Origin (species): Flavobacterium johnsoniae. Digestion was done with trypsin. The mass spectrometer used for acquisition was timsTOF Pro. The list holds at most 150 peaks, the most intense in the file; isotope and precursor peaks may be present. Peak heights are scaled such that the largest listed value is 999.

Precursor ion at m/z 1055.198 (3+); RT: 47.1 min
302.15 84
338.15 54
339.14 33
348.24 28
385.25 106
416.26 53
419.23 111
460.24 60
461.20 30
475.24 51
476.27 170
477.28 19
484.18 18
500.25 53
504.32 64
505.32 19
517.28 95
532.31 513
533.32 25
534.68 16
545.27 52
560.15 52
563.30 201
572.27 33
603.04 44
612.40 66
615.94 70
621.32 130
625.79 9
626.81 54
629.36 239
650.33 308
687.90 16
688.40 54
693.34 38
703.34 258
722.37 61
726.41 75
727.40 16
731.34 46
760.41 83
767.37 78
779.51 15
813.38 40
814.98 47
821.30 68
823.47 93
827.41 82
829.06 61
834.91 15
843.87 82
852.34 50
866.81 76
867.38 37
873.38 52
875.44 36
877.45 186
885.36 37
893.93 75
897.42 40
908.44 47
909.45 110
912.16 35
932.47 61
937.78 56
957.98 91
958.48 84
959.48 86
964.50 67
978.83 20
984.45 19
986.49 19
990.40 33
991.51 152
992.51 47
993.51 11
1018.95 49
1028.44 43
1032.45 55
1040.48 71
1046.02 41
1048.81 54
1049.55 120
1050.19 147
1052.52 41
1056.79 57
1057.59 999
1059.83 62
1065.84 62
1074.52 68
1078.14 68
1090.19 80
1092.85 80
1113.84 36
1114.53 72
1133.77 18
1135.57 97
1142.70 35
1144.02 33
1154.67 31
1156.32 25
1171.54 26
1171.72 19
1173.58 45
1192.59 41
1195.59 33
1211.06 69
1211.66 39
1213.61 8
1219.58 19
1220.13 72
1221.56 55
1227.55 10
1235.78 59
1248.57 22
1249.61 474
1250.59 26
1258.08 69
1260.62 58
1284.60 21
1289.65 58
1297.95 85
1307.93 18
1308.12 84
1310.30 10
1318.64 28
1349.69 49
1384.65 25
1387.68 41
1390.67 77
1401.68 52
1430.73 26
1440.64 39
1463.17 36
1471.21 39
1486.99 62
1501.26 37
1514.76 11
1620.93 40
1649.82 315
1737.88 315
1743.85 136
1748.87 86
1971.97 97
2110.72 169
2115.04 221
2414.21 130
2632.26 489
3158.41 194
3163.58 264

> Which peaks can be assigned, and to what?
{"476.27": "y4", "563.30": "y5", "650.33": "y6", "877.45": "y9", "991.51": "y10", "1135.57": "y12", "1192.59": "y13", "1249.61": "y14", "703.34": "y16^2", "1649.82": "y18", "1219.58": "y25^2", "2632.26": "y27", "385.25": "b4", "532.31": "b5", "629.36": "b6", "726.41": "b7", "823.47": "b8", "1211.66": "b11", "1514.76": "b14", "1971.97": "b19", "1387.68": "y16-H2O", "1211.06": "y25-NH3^2", "1308.12": "y27-NH3^2", "504.32": "a5", "3163.58": "prec", "419.23": "int. ISAF", "461.20": "int. ESPF", "477.28": "y4 iso1", "727.40": "b7 iso1", "992.51": "y10 iso1", "993.51": "y10 iso2"}

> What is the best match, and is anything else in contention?
LISAFPPPPQYSESPFGVGGSGNGAVSSESIK
How sure: 0.99

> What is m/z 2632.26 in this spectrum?
You are looking at y27 at m/z 2632.26, which corresponds to the last 27 residues (PPPPQYSESPFGVGGSGNGAVSSESIK), charge 1+.